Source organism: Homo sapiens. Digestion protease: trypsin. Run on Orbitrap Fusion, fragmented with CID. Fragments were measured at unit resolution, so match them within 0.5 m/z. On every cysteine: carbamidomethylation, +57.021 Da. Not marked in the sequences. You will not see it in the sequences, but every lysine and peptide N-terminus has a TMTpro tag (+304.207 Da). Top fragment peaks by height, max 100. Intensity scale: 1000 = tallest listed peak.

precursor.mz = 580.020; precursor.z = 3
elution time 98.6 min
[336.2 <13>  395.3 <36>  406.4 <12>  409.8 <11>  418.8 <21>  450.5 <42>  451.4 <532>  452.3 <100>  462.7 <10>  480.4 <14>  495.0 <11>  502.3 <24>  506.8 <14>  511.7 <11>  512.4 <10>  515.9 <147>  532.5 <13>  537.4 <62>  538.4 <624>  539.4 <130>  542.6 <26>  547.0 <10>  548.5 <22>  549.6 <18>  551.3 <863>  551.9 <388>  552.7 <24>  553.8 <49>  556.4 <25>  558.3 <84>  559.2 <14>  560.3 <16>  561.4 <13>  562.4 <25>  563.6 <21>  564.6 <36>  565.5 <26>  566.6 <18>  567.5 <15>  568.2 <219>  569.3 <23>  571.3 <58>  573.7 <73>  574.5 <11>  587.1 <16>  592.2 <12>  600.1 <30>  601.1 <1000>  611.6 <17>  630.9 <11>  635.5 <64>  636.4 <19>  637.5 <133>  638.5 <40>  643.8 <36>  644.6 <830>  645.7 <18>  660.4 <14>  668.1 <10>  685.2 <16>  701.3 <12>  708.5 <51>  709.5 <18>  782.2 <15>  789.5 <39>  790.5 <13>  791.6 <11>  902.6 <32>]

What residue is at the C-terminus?
K (lysine).

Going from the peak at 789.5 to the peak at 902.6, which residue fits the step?
The residue matching the gap of 113.1 is leucine or isoleucine (L/I), residue mass 113.1.

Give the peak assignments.
y1 +K = 451.4, y2 +S = 538.4, y3 +V = 637.5, y4 +A = 708.5, y5^2 +Q = 418.8, b4 = 789.5, b5 +L = 902.6, b6^2 +Q = 515.9, b7^2 +A = 551.3, b8^2 +V = 601.1, b9^2 +S = 644.6, y1 isotope = 452.3, y2 isotope = 539.4, y3 isotope = 638.5, y4 isotope = 709.5, b4 isotope = 790.5

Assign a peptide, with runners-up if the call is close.
QVQELQAVSK
Est. probability: 0.99